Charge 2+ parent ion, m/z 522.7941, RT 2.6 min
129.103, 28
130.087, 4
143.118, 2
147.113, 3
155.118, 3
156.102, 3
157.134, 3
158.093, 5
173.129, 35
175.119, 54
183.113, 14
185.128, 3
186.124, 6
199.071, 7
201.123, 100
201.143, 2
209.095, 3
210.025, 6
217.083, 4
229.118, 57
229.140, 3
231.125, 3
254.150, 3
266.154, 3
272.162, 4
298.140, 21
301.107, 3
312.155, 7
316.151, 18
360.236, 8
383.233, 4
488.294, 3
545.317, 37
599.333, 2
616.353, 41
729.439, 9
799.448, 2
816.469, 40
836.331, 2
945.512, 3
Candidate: VESLAGQGKR
Reliability: very high
Elemental formula: C43H77N15O15
Precursor mass error: +1.2 ppm
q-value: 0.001
From protein: Hemolysin Ahh1 (ahh1, A0ABT7PUF9)
Observed mass: 1043.574 Da
Peak annotations: 157.134 int(LA-CO), 158.093 y(1)-NH3, 175.119 y(1), 185.128 int(LA), 186.124 int(GK), 199.071 int(ES-H2O), 201.123 a(2), 217.083 int(ES), 229.118 b(2), 254.150 int(SLA-H2O), 272.162 int(SLA), 298.140 b(3)-H2O, 316.151 b(3), 360.236 y(3), 488.294 y(4), 545.317 y(5), 616.353 y(6), 729.439 y(7), 799.448 y(8)-NH3, 816.469 y(8), 945.512 y(9)

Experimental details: Species in the dataset: Aeromonas bestiarum and Aeromonas rivuli. Cell pellets were lysed with beads and sonication; proteins from cells or supernatant were TCA precipitated, reduced, alkylated and trypsin digested, then HLB desalted. NanoLC C18 with a 240 min gradient on a Q Exactive Plus, DDA top10 HCD, duplicate injections. Sample conditions: strain: DSM 13956; material: culture supernatant (secretome); medium: M9 minimal medium with amorphous chitin 0.5 g/L. Protease used: trypsin. Fragmentation was done with HCD.